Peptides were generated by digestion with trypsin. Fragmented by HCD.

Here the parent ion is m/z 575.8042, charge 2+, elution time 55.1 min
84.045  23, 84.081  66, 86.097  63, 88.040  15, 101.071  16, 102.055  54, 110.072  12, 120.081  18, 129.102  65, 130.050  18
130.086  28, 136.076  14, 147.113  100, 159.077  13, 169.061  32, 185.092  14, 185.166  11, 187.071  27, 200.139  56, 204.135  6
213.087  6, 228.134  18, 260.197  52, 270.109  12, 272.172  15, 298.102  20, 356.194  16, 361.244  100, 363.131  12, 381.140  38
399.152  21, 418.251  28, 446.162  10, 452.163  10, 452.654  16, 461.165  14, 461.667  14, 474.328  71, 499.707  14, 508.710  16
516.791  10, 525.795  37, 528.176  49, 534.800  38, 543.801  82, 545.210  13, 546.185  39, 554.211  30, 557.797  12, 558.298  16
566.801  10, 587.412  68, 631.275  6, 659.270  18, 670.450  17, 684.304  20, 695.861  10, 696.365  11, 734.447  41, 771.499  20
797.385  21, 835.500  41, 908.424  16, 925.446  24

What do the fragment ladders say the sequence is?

Precursor (2+) at m/z 575.8042: neutral mass 1149.594 Da.

y-ion ladder, read starting at the C-terminus, from H2O plus a proton (19.018):
y1 147.113: +128.095 = K
y2 260.197: +113.084 = L/I
y3 361.244: +101.047 = T
y4 474.328: +113.084 = L/I
y5 587.412: +113.084 = L/I
y6 734.447: +147.035 = M(+15.99)
y7 835.500: +101.053 = T
Taking the last y ion from MH+ leaves 315.10 = a gap, not read here

Sequence with mass gaps: [315.10 Da]TM(ox)LLTLK. L = Leu or Ile.

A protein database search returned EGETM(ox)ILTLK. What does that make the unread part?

315.10: EGE, 315.107 by calculation
Whole peptide: calculated 1149.595 Da, measured 1149.594.

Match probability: 0.99
Ions assigned: 84.045 is immonium E-H2O, 84.081 is immonium K-NH3, 86.097 is immonium L/I, 102.055 is a1, 129.102 is y1-H2O, 130.086 is y1-NH3, 147.113 is y1, 159.077 is a2, 169.061 is b2-H2O, 187.071 is b2, 260.197 is y2, 298.102 is b3-H2O, 361.244 is y3, 399.152 is b4-H2O, 418.251 is y7++, 474.328 is y4, 543.801 is p-CH4SO++, 546.185 is b5-H2O, 566.801 is p-H2O++, 587.412 is y5, 659.270 is b6-H2O, 670.450 is y6-CH4SO, 734.447 is y6, 771.499 is y7-CH4SO, 835.500 is y7